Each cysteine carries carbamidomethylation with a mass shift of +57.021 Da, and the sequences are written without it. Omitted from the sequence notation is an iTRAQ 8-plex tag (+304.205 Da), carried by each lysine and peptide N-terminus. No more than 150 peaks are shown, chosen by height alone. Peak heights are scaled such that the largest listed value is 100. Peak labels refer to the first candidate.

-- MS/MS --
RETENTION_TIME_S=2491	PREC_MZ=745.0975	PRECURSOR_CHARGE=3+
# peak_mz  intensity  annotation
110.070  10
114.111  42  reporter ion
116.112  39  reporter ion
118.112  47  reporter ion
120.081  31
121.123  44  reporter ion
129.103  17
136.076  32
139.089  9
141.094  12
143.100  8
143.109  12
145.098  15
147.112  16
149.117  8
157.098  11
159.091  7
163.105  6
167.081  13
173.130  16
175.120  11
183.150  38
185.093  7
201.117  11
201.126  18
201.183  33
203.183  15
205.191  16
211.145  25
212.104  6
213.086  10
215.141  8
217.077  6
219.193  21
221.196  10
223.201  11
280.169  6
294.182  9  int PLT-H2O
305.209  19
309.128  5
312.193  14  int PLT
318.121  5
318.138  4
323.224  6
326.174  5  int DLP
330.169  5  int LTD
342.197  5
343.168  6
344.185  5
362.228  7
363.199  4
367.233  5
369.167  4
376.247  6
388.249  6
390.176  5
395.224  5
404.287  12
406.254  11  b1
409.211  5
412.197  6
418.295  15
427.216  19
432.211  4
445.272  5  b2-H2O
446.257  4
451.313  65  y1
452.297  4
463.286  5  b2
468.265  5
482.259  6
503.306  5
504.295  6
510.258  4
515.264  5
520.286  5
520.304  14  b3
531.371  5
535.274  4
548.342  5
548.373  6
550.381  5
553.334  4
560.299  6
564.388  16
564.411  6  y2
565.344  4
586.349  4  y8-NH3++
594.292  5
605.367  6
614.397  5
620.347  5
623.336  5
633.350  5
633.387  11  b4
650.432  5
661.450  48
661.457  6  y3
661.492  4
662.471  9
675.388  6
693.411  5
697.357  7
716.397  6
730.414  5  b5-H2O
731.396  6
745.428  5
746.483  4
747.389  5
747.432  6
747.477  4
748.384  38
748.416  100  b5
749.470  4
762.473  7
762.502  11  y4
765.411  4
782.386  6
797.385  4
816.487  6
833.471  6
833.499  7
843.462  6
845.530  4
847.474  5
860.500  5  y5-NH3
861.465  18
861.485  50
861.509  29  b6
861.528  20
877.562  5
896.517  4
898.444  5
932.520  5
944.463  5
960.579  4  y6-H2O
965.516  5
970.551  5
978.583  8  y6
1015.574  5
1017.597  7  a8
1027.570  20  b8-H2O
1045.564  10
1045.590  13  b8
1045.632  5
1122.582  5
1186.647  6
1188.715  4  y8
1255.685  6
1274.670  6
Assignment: TGGLDLPSPLTDTPLK
Match probability: 0.99
PTMs: only the fixed ones; Precursor mass error: -5.4 ppm; Bond coverage: 12 of 15; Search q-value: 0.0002; Source protein: Procollagen C-endopeptidase enhancer (PCOLCE, A0ABI7W876); Position in protein: 476-491; Measured neutral mass: 2232.271 Da

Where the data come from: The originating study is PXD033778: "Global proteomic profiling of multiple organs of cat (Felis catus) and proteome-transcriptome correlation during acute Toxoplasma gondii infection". Biological source: Felis catus. Recorded for this sample: time: 7 days post-infection. The enzyme used for digestion was trypsin. MS/MS acquired on TripleTOF 5600.